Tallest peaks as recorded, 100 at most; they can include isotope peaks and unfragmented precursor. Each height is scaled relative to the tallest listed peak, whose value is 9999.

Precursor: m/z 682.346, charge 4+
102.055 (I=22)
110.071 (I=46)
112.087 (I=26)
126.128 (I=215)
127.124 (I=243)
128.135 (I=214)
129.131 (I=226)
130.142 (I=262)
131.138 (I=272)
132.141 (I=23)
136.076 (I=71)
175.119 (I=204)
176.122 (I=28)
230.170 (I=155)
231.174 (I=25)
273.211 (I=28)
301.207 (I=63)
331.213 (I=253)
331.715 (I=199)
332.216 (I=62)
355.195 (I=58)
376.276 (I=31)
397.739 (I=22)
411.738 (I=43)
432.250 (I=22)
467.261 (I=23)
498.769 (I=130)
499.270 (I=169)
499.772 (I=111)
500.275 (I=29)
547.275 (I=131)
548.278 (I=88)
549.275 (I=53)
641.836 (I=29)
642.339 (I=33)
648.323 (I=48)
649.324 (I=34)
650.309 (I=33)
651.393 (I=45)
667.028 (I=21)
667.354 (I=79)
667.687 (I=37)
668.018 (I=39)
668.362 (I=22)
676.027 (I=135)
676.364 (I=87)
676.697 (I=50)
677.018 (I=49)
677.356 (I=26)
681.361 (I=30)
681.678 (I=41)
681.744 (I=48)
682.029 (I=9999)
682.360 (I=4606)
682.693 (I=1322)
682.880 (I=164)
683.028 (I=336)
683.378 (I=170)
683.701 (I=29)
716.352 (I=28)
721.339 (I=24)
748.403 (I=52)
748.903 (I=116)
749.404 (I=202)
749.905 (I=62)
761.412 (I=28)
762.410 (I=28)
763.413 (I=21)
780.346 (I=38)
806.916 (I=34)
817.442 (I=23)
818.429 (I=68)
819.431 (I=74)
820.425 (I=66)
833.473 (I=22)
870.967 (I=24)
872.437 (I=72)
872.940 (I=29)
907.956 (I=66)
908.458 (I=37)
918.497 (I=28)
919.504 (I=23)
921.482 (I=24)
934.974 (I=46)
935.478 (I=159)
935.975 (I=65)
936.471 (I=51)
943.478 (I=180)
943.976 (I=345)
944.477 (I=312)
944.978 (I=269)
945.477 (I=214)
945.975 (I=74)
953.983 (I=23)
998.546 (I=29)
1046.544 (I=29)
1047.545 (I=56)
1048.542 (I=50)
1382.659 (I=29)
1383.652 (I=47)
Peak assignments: 175.119 y1; 716.352 y6; 953.983 y15++; 721.339 b4; 102.055 immonium E; 112.087 immonium R-NH3; 136.076 immonium Y; 230.170 cleaved tag; 126.128 reporter ion; 127.124 reporter ion; 128.135 reporter ion; 129.131 reporter ion; 130.142 reporter ion; 131.138 reporter ion; 132.141 reporter ion isotope; 176.122 y1 isotope; 231.174 cleaved tag isotope
Possible sequences:
- [+229.1629]-SM[+15.9949]EQVC[+57.0215]GGDK[+229.1629]PYIAPSDLER [70%]
- [+229.1629]-SM[+15.9949]EQVC[+57.0215]GGDK[+229.1629]YPIAPSDLER [20%]
Measured neutral mass: 2725.355 Da
Another precursor seems to contribute: [+229.1629]-AMDTLGVEYGDK[+229.1629]ER, charge 3, m/z 681.36; its peaks: 432.250 b2; 547.275 b3; 648.323 b4; 761.412 b5; 818.429 b6; 833.473 y5; 1046.544 b8

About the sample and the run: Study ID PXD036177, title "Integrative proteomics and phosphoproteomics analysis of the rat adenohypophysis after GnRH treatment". Source organism: Rattus norvegicus. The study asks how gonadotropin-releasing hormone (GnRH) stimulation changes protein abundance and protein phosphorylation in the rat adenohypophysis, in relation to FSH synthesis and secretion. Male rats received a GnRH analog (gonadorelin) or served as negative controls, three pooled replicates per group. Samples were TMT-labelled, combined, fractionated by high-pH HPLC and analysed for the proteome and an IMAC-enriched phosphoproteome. Sample conditions: material: adenohypophysis; multiplexed conditions: negative control and GnRH (gonadorelin) treated. Cleavage enzyme: trypsin. Instrument: Q Exactive HF, HCD.